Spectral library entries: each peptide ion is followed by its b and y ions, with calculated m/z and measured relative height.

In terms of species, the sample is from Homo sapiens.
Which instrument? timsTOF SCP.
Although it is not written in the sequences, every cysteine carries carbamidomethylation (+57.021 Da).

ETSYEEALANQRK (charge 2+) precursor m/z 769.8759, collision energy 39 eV
303.214 [54%] y2
318.130 [54%] b3
431.272 [45%] y3
481.193 [57%] b4
545.315 [76%] y4
610.235 [57%] b5
616.353 [100%] y5
729.437 [41%] y6
800.474 [27%] y7
923.399 [41%] b8
929.516 [61%] y8
1058.559 [28%] y9
1221.622 [6%] y10

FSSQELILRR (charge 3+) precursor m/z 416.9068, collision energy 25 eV
335.740 [77%] y5^2
444.304 [41%] y3
507.806 [67%] y8^2
551.322 [100%] y9^2
799.515 [22%] y6

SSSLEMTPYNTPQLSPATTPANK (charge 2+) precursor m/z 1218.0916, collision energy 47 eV
429.246 [26%] y4
504.230 [29%] b5
530.293 [83%] y5
736.318 [66%] b7
799.431 [100%] y8
1211.525 [97%] b11
1224.658 [56%] y12

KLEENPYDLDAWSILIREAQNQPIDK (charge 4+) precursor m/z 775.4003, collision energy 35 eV
371.229 [47%] b3
472.277 [37%] y4
495.232 [82%] b8^2
609.288 [72%] b10^2
644.806 [68%] b11^2
711.367 [80%] b6
737.846 [96%] b12^2
769.438 [53%] y13^2
812.954 [88%] y14^2
874.430 [17%] b7
905.994 [71%] y15^2
941.513 [32%] y16^2
999.026 [100%] y17^2
1102.542 [51%] b9
1194.613 [58%] y20^2
1288.606 [65%] b11

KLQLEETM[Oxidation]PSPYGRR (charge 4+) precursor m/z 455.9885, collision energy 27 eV
324.682 [100%] y5^2
368.198 [6%] y6^2
370.245 [67%] b3
371.211 [61%] b6^2
416.725 [96%] y7^2
483.329 [38%] b4
490.243 [73%] y8^2
612.372 [74%] b5
648.358 [63%] y5
741.414 [19%] b6
842.462 [51%] b7

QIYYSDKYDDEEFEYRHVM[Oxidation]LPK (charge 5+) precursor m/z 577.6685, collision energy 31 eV
357.250 [73%] y3
504.285 [99%] y4
530.292 [100%] y8^2
594.813 [96%] y9^2
770.336 [67%] b6

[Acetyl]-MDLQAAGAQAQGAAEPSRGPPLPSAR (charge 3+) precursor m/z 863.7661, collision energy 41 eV
289.085 [41%] b2
402.169 [100%] b3
530.228 [34%] b4
567.823 [26%] y11^2
601.265 [62%] b5
632.344 [4%] y12^2
667.862 [20%] y13^2
672.302 [32%] b6
703.381 [30%] y14^2
729.324 [23%] b7
794.452 [4%] y8
795.921 [49%] y16^2
800.361 [32%] b8
831.440 [43%] y17^2
895.469 [35%] y18^2
930.987 [33%] y19^2
959.498 [63%] y20^2
975.460 [40%] b20^2
995.017 [66%] y21^2
999.456 [26%] b10
1030.535 [37%] y22^2
1094.565 [55%] y23^2
1134.638 [14%] y11
1552.706 [3%] b16

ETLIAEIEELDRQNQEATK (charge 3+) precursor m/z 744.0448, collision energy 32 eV
344.182 [33%] b3
448.240 [41%] y4
457.266 [26%] b4
545.268 [47%] y9^2
576.299 [16%] y5
666.331 [72%] y11^2
690.342 [47%] y6
730.852 [56%] y12^2
787.394 [53%] y13^2
851.916 [74%] y14^2
887.434 [100%] y15^2
943.976 [56%] y16^2
1000.518 [41%] y17^2
1089.528 [5%] y9

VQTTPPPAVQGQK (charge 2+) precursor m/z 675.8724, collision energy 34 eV
228.134 [22%] b2
329.182 [100%] b3
430.230 [52%] b4
527.282 [17%] b5
559.320 [63%] y5
727.410 [80%] y7
792.425 [43%] b8
824.462 [85%] y8
921.515 [98%] y9
1022.563 [45%] y10
1123.611 [23%] y11

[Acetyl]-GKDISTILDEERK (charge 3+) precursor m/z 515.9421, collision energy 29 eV
281.153 [62%] y4^2
303.214 [69%] y2
343.161 [88%] b3
395.209 [79%] y6^2
451.751 [77%] y7^2
545.791 [81%] y9^2
561.299 [97%] y4
602.333 [27%] y10^2
644.325 [84%] b6
659.846 [100%] y11^2
676.326 [66%] y5
757.409 [26%] b7
789.410 [50%] y6